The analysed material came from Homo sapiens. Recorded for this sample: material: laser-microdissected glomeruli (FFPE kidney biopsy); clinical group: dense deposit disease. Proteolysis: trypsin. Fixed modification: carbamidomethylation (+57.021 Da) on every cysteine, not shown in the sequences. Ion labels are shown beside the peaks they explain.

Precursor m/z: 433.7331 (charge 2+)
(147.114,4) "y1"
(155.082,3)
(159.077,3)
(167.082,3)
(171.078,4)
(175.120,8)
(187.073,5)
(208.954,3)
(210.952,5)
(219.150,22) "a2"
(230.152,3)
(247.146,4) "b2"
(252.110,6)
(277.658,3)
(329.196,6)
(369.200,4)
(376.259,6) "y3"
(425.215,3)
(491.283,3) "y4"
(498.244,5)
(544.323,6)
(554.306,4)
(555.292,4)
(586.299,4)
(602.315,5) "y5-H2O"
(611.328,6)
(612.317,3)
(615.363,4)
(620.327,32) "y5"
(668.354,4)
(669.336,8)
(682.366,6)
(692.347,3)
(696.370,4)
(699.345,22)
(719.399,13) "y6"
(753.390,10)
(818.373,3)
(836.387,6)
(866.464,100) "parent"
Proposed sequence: FVEDTKK - very likely, 90%
Theoretical neutral mass: 865.4545 Da; Mass error: -3.3 ppm; Share of listed intensity explained: 54%; Bonds covered: 5 of 6; Observed mass: 865.452 Da; Residues the ladder does not order: T5-K6